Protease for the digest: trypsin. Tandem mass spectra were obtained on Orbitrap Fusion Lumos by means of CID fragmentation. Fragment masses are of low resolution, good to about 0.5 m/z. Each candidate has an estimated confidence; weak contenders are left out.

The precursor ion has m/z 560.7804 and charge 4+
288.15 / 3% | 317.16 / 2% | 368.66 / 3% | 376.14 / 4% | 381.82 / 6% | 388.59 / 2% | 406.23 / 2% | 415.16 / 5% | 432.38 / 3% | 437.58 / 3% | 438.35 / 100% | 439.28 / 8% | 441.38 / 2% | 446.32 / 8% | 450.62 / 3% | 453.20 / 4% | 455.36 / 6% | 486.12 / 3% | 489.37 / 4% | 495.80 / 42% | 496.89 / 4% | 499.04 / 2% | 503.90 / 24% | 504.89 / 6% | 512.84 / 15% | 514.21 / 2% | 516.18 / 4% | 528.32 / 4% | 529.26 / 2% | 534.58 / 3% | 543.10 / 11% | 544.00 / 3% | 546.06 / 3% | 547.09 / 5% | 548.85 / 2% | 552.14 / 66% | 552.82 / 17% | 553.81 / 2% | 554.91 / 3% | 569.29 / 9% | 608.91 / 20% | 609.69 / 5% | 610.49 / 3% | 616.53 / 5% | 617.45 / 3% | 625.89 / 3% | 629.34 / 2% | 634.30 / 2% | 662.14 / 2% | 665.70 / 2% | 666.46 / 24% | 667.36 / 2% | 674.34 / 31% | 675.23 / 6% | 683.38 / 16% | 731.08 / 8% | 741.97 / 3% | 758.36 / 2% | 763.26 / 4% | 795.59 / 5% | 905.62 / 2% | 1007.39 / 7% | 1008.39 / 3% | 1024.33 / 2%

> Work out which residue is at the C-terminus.
K, that is, lysine.

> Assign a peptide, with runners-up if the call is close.
QQHQEEEDILDVRDEK(+229.16)
Assignment confidence: firm, 99%

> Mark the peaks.
mz,ion
438.35,y5^2+
495.80,y6^2+
552.14,y7^2+
608.91,y8^2+
666.46,y9^2+
731.08,y10^2+
795.59,y11^2+
1024.33,b8
512.84,b8^2+
569.29,b9^2+
683.38,b11^2+
446.32,b7-H2O^2+
503.90,b8-H2O^2+
674.34,b11-H2O^2+

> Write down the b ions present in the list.
b8, b9 and b11.

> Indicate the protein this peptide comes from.
G patch domain-containing protein 4 (GPATCH4, Q5T3I0), residues 383 to 398.